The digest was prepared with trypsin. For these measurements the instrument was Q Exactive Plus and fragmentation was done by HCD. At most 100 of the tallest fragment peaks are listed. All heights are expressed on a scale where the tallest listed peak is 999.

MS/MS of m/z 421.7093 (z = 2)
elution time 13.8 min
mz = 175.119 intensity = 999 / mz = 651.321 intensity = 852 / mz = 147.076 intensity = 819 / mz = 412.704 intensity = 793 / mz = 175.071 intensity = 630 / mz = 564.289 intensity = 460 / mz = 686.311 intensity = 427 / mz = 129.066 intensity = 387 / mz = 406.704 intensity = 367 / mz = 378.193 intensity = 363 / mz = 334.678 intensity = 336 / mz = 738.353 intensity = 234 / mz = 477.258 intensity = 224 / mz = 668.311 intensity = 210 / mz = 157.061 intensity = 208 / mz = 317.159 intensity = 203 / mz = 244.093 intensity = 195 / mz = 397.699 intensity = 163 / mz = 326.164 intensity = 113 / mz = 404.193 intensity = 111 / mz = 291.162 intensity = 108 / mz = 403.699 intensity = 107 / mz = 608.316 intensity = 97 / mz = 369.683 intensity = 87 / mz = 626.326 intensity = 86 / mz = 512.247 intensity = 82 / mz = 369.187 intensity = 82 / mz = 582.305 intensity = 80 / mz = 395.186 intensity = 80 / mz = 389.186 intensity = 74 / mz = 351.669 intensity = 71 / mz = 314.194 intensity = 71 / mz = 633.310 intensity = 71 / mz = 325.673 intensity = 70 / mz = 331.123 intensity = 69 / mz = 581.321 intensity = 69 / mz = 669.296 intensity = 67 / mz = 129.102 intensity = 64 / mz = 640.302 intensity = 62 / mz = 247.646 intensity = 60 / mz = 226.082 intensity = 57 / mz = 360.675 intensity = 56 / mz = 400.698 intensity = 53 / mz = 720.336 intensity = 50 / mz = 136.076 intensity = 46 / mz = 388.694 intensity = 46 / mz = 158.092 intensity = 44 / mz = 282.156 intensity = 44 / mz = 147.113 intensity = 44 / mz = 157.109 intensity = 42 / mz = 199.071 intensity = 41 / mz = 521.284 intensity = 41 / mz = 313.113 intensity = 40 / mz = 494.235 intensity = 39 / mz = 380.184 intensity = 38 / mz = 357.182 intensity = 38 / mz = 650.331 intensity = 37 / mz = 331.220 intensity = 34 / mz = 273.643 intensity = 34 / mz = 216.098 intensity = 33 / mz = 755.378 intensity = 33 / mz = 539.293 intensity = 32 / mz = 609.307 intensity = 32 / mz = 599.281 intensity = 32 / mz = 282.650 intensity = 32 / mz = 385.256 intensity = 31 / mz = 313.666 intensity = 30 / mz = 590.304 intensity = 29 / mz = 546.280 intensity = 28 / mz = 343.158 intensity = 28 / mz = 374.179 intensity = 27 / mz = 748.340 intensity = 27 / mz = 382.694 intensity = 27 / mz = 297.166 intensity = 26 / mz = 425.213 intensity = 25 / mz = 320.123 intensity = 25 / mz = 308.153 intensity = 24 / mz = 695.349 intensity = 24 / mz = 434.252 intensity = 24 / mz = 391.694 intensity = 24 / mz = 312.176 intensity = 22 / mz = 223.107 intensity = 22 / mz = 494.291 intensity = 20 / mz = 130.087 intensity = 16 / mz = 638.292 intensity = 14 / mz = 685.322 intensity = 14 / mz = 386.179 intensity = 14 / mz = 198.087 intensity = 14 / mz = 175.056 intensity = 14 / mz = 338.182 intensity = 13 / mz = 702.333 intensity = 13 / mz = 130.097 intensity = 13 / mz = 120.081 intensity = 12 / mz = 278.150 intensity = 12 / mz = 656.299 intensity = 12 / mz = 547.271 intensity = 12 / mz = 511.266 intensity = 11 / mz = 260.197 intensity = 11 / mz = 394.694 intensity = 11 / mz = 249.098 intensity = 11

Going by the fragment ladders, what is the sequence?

A precursor at m/z 421.7093 with charge 2+ means a neutral mass of 841.404 Da.

y series (read from the C-terminus; start 19.018, water plus a proton):
y1 175.119: +156.101 = R
y2 338.182: +163.063 = Y
y3 425.213: +87.031 = S
y4 512.247: +87.034 = S
y5 599.281: +87.034 = S
y6 755.378: +156.097 = R
Mass difference, last y ion to MH+: 87.03 = S

SRSSSYR matches; calculated mass 841.404 Da.

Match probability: 98%
Fragment assignments:
m/z 175.119: y1
m/z 412.704: prec-18^2+
m/z 378.193: y6^2+
m/z 738.353: y6-17
m/z 369.683: y6-17^2+
m/z 512.247: y4
m/z 369.187: y6-18^2+
m/z 136.076: Y immonium
m/z 158.092: y1-17
m/z 157.109: y1-18
m/z 494.235: y4-18
m/z 755.378: y6
m/z 599.281: y5
m/z 425.213: y3
m/z 338.182: y2